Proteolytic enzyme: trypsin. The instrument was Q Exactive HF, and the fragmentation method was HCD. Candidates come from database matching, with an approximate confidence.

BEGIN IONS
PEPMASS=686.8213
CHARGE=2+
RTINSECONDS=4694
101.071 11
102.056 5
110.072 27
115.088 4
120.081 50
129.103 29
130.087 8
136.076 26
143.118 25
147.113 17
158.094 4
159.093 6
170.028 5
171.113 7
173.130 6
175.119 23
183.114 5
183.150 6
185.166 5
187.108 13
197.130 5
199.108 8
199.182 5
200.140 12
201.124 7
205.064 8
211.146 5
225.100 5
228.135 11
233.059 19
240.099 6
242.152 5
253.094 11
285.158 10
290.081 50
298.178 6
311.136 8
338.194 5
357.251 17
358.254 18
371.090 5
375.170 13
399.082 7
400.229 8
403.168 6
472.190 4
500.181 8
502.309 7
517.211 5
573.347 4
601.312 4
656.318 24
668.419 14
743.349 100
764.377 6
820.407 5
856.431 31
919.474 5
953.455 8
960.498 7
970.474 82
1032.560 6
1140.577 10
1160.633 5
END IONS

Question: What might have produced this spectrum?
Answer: CEGINISGNFYR
Confidence: 0.99

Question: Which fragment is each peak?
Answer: 102.06 = immonium E; 120.08 = immonium F; 136.08 = immonium Y; 143.12 = internal GI-CO; 158.09 = y1-NH3; 171.11 = internal GI; 173.13 = internal IS-CO; 175.12 = y1; 183.11 = internal IS-H2O; 200.14 = internal IN-CO; 201.12 = internal IS; 205.06 = a2; 228.14 = internal IN; 233.06 = b2; 285.16 = internal GIN; 290.08 = b3; 375.17 = a4; 403.17 = b4; 500.18 = b5-NH3; 517.21 = b5; 656.32 = y5; 743.35 = y6; 856.43 = y7; 953.46 = y8-NH3; 970.47 = y8; 1140.58 = y10

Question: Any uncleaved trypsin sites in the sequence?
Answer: No.

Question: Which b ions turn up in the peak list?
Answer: b2, b3, b4 and b5.

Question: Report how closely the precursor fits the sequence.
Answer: Error in ppm: +2.8 (calculated m/z 686.8193).

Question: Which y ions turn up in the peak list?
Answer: y1, y5, y6, y7, y8 and y10.